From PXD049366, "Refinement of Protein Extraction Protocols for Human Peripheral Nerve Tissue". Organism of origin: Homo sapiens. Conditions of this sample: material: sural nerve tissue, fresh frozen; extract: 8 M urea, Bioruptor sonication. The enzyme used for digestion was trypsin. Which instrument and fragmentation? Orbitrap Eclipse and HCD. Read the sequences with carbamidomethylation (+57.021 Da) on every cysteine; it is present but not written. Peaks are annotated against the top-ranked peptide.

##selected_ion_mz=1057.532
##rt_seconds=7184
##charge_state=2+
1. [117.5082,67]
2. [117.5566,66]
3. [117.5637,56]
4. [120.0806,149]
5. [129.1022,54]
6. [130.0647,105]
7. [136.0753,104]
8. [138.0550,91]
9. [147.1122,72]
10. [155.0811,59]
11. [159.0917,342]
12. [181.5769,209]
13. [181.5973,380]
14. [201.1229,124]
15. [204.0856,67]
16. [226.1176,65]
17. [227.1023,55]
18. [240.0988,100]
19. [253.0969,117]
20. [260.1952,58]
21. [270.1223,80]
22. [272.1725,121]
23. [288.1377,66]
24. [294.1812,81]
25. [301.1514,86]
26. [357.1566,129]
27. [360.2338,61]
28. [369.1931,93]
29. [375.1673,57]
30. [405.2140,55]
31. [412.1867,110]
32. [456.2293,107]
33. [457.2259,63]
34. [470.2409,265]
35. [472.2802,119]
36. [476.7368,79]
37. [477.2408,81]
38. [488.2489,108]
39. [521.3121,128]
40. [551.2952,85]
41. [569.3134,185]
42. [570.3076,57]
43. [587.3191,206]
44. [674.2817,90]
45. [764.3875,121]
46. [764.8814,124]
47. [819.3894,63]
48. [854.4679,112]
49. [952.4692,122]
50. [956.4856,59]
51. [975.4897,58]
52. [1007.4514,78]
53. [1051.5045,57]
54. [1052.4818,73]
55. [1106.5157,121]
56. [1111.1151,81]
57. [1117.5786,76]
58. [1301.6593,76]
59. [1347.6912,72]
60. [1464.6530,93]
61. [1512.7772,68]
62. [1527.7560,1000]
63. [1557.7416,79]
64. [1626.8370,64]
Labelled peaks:
y13 1527.76
imm W 159.09
b4-H2O 470.24
b5 587.32
b5-H2O 569.31
imm F 120.08
int(SWT-H2O) 357.16
y4 521.31
b2 201.12
y8-NH3 952.47
y13^2 764.39
y7 854.47
b4 488.25
b3-H2O 369.19
int(PEGQFD) 674.28
y2 294.18
y11 1301.66
y1 147.11
y14 1626.84
int(SWT) 375.17
int(PE) 227.10
y3-NH3 405.21
y1-H2O 129.10
Candidate sequences:
- LSWTVPEGQFDSFVVQFK (0.90)
Molecular formula: C101H144N22O28; Calculated monoisotopic mass: 2113.0520 Da; Matched intensity: 50%; Bond coverage: 8 of 17; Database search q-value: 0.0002; From protein: Tenascin-X (TNXB, P22105); Neutral mass: 2113.049 Da